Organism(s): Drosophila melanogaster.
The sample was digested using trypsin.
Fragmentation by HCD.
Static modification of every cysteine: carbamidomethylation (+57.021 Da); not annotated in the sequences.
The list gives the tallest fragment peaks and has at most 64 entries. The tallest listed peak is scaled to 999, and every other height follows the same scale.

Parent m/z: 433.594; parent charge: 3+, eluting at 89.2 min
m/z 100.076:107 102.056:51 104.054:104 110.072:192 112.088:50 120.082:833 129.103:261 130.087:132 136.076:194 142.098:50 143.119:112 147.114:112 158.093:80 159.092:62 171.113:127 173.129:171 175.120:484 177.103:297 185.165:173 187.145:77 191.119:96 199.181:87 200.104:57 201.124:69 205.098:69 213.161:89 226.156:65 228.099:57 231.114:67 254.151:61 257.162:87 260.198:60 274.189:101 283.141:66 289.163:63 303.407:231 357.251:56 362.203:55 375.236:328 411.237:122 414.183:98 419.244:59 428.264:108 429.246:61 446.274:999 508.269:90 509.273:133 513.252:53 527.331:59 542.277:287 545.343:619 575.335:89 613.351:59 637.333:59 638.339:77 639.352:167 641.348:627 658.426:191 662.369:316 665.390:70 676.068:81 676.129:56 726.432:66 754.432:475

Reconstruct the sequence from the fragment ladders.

For precursor m/z 433.594 and charge 3+: neutral mass 1297.760 Da.

y ions, from the C-terminus, starting at water plus a proton (19.018):
y1 175.120: +156.102 = R
y2 274.189: +99.069 = V
y3 375.236: +101.047 = T
y4 446.274: +71.038 = A
y5 545.343: +99.069 = V
y6 658.426: +113.083 = L/I
Subtracting the last y ion from MH+: 640.34 = an unassigned stretch

The b ions, taken from the N-terminus, build up from a proton (1.007):
b2 226.156: +225.149 = a mass that would fit K + P
b4 411.237: +185.081 = a mass that would fit A + N, or G + Q
b5 542.277: +131.040 = M
b6 641.348: +99.071 = V
b7 754.432: +113.084 = L/I

Sequence with mass gaps: <gap 225.149><gap 185.081>MVLVATVR. Read L as L or I.

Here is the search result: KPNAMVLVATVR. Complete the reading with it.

225.149: KP, 225.148 by calculation
185.081: NA, 185.080 by calculation
Whole peptide: calculated 1297.754 Da, measured 1297.760.

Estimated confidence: very strong
Fragment matches: Imm-M (104.054), Imm-R-NH3 (112.088), int. VA-CO (143.119), y1-NH3+ (158.093), int. VA (171.113), int. TV-CO (173.129), y1+ (175.120), int. VL-CO (185.165), int. TV (201.124), int. VL (213.161), b2+ (226.156), y2-NH3+ (257.162), y2+ (274.189), int. PNA (283.141), y3+ (375.236), b4+ (411.237), int. PNAM (414.183), y4-H2O+ (428.264), y4-NH3+ (429.246), y4+ (446.274), int. PNAMV (513.252), y5-H2O+ (527.331), b5+ (542.277), y5+ (545.343), a6+ (613.351), b6+ (641.348), y6+ (658.426), a7+ (726.432), b7+ (754.432)